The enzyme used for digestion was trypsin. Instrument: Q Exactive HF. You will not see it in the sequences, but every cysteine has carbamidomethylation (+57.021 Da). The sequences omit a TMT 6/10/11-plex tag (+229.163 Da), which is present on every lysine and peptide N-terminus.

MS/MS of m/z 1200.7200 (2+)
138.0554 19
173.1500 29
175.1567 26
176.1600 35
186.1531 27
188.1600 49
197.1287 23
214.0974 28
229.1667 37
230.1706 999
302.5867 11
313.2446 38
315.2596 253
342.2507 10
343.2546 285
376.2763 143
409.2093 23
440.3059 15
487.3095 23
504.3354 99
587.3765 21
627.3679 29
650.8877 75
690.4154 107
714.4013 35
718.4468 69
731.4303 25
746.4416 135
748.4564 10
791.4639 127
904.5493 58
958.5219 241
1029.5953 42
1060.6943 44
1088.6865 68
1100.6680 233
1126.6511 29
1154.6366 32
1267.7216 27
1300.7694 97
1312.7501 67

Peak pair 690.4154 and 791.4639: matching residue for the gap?
Gap 101.0485: threonine (T), residue mass 101.0477.

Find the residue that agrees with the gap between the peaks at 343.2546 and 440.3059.
Spacing 97.0513 -> proline (P), residue mass 97.0528.

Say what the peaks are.
- 376.2763: y1
- 504.3354: y2
- 690.4154: y3
- 791.4639: y4
- 904.5493: y5
- 1100.6680: y7
- 1312.7501: y9
- 1029.5953: y14^2
- 343.2546: b1
- 440.3059: b2
- 587.3765: b3
- 731.4303: b5
- 1088.6865: b6
- 1300.7694: b8
- 650.8877: b8^2
- 487.3095: y2-17
- 315.2596: a1
- 1060.6943: a6
- 197.1287: int(PV)
- 409.2093: int(PDPV)
- 627.3679: int(GKPD)
- 746.4416: int(PFSGK)
- 230.1706: tag ion

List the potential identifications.
- IPFSGKPDPVITWQK 99%